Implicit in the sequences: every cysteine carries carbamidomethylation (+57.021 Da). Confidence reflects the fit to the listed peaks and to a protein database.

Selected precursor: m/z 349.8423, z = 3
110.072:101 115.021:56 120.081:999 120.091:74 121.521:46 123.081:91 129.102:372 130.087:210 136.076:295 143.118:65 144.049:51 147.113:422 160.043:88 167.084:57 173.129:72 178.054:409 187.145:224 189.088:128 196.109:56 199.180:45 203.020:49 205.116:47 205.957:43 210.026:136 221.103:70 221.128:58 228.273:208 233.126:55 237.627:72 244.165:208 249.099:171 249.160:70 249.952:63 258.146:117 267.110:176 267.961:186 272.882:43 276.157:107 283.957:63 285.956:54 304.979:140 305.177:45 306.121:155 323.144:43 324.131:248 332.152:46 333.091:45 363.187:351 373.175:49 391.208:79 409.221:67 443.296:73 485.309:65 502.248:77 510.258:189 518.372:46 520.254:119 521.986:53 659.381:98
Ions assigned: 147.11 = y1, 276.16 = y2, 363.19 = y3, 510.26 = y4, 391.21 = y7(2+), 267.11 = b2, 324.13 = b3, 129.10 = y1-H2O, 130.09 = y1-NH3, 258.15 = y2-H2O, 249.10 = b2-H2O, 306.12 = b3-H2O, 520.25 = b5-H2O, 409.22 = internal-HGLT, 110.07 = Imm-H, 120.08 = Imm-F
Matches:
- EHGLTFSEK (99%)
Formula: C46H70N12O16 | Calculated monoisotopic mass: 1046.5033 Da | Precursor mass error: +1.7 ppm | Intensity explained: 50% | Cleavages seen: 6 of 8

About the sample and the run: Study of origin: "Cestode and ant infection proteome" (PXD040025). Source species: Temnothorax nylanderi. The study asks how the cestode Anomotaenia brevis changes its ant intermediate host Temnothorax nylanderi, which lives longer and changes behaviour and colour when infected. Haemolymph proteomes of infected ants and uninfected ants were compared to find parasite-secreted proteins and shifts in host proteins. Protein cleavage by trypsin. The instrument was Q Exactive HF, and the fragmentation method was HCD.